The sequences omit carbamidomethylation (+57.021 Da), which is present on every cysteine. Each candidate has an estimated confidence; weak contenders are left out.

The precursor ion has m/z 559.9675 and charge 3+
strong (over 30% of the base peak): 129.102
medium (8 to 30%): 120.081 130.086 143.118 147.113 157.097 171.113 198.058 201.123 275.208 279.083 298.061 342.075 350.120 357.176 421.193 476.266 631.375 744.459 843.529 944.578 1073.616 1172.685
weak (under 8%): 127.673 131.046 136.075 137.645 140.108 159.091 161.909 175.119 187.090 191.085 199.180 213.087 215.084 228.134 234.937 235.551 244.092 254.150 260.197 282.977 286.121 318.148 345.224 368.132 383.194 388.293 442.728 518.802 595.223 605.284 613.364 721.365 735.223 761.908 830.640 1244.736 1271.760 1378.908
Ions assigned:
- a2, 129.102
- y9, 1073.616
- y5, 631.375
- internal M(+15.99)M, 279.083
- y6, 744.459
- y1, 147.113
- internal INE, 357.176
- b2, 157.097
- internal M(+15.99)MA, 350.120
- y2, 275.208
- y8, 944.578
- internal AV-CO, 143.118
- internal TV, 201.123
- internal AV, 171.113
- y7, 843.529
- y1-NH3, 130.086
- y10, 1172.685
- internal NE, 244.092
- internal IN, 228.134
- b3-H2O, 286.121
- y5-H2O, 613.364
- y3, 388.293
- b6, 605.284
Potential peptides:
- GVM(+15.99)MAVETVINELKK | 0.75
- GVMM(+15.99)AVETVINELKK | 0.25
These differ only in where the modification sits.
Protein match: 60 kDa heat shock protein, mitochondrial (hspd1, A0A8P4KN40); Location: 143-157; Organism: Dicentrarchus labrax; Neutral mass: 1676.881 Da

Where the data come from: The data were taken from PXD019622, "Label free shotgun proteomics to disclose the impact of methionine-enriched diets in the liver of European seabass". The sample material stems from Dicentrarchus labrax. Conditions of this sample: material: liver; time: 85 days of feeding. Peptides were generated by digestion with trypsin. Acquisition was done on Q Exactive.